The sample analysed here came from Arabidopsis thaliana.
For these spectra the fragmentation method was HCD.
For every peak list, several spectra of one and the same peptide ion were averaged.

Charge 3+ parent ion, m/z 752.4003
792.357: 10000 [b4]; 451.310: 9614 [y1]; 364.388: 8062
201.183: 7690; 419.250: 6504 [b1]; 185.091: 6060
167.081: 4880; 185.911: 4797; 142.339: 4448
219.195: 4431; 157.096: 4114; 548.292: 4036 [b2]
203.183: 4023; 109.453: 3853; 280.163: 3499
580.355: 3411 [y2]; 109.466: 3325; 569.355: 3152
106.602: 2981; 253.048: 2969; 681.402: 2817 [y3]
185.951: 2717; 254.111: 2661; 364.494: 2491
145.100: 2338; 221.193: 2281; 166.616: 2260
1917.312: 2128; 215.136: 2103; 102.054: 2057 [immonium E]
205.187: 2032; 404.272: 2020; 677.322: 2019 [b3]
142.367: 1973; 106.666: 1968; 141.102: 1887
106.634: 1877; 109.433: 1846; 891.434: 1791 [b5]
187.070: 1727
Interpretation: [+304.2054]-NEEDVSPSLEGLTEK[+304.2054]
Probability: 99%
Mods: an iTRAQ 8-plex tag on the N-terminus and an iTRAQ 8-plex tag on K15
Calculated mass: 2254.1790 Da
Explained intensity: 29%
Protein match: Probable steroid-binding protein 3 (MP3, Q9SK39)
Position in protein: 62-76
Species: Arabidopsis thaliana
Order not fixed by the main ion series: S6-L12